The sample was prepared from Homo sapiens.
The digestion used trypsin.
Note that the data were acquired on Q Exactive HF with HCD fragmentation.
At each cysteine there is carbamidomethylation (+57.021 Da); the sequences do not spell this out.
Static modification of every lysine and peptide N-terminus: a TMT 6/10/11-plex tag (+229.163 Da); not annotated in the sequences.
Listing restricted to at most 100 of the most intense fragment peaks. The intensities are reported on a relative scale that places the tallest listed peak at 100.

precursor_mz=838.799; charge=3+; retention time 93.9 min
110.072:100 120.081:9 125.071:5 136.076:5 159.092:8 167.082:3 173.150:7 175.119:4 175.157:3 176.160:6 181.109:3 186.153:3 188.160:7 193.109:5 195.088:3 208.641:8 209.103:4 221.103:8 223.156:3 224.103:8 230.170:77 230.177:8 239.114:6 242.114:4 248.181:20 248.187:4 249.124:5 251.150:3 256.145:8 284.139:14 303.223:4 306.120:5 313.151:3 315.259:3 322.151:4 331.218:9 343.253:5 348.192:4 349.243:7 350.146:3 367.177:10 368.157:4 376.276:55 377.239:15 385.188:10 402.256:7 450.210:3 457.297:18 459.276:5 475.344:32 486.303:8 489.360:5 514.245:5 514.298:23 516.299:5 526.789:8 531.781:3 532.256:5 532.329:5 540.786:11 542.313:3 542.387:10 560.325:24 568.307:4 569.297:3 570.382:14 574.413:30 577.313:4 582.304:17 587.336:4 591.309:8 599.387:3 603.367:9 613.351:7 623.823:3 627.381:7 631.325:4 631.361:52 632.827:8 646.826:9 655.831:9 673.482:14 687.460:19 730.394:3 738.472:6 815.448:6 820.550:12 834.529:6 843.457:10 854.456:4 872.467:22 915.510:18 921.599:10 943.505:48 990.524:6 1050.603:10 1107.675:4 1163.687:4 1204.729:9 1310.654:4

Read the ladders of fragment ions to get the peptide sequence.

Precursor record: m/z 838.799 | charge 3+ | neutral mass 2513.375 Da.

In the y series, reading runs from the C-terminus and begins at water plus a proton (19.018):
y1 376.276: +357.258 = K(+229.16)
y2 475.344: +99.068 = V
y3 574.413: +99.069 = V
y4 673.482: +99.069 = V
y5 820.550: +147.068 = F
y6 921.599: +101.049 = T
y7 1107.675: +186.076 = W
y8 1204.729: +97.054 = P
Mass difference, last y ion to MH+: 1309.65 = a stretch that the mass alone does not identify

b series, N-terminal residue first, counted from a proton (1.007):
b1 331.218: +330.211 = T with the terminal +229.16
b2 402.256: +71.038 = A
b3 459.276: +57.020 = G
b4 560.325: +101.049 = T
b5 631.361: +71.036 = A
b7 815.448: +184.087 = a gap that could be P + S
b8 872.467: +57.019 = G
b9 943.505: +71.038 = A
b ion 1310.654: +367.149 = a stretch that the mass alone does not identify

Sequence with mass gaps: TAGTA[184.087]GA[367.149]PWTFVVVK.

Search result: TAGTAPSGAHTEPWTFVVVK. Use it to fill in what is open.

PS weighs 184.085, for the gap of 184.087.
HTE weighs 367.149, for the gap of 367.149.
The peptide's calculated mass is 2513.368 Da.

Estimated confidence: 99%
Ions assigned:
ion	m/z
y1	376.28
y2	475.34
y3	574.41
y4	673.48
y5	820.55
y6	921.60
y7	1107.68
y8	1204.73
b1	331.22
b2	402.26
b3	459.28
b4	560.33
b5	631.36
b7	815.45
b8	872.47
b9	943.51
b10 2+	540.79
b11 2+	591.31
b12	1310.65
b12 2+	655.83
b4-H2O	542.31
b5-H2O	613.35
b8-H2O	854.46
b10-H2O 2+	531.78
b11-H2O 2+	582.30
b12-H2O 2+	646.83
a1	303.22
a4	532.33
a5	603.37
a9	915.51
internal-AH-CO	181.11
internal-AH	209.10
internal-HT-H2O	221.10
internal-PSG-H2O	224.10
internal-HT	239.11
internal-PSG	242.11
internal-TF	249.12
internal-PW-CO	256.15
internal-PW	284.14
internal-APSG	313.15
internal-TFV	348.19
internal-HTE-H2O	350.15
internal-PWT-H2O	367.18
internal-HTE	368.16
internal-PWT	385.19
internal-PSGAH	450.21
internal-PWTF	532.26
internal-PWTFV	631.33
internal-PWTFVV	730.39
immonium H	110.07
immonium F	120.08
immonium W	159.09
tag ion	230.17